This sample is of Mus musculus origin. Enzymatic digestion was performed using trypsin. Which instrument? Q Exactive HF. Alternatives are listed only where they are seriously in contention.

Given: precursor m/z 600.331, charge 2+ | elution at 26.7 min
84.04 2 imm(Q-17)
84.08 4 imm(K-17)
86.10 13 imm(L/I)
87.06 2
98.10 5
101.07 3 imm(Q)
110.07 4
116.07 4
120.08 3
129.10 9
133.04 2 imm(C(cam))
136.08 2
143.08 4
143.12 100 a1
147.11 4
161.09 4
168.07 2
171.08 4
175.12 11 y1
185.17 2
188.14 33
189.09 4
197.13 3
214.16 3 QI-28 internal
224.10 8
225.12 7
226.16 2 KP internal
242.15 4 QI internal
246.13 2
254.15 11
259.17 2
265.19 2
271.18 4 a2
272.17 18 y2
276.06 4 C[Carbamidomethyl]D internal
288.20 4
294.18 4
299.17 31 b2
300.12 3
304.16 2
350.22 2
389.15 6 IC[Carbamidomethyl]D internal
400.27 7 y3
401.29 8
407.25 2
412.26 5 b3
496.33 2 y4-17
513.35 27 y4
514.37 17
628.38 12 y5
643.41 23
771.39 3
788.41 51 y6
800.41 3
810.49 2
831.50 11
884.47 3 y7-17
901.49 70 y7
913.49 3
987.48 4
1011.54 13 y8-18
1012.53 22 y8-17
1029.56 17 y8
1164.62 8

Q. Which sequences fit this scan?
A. [Carbamidomethyl]-LQIC[Carbamidomethyl]DIKPR
Match probability: 90%

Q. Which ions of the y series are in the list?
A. y1, y2, y3, y4, y5, y6, y7 and y8.

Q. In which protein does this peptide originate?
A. Titin (Ttn, A2ASS6), residues 14757 to 14765.

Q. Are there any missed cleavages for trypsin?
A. No missed sites.

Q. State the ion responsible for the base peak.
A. The ion a1 accounts for m/z 143.12: the first residue (L), charge 1+, minus CO.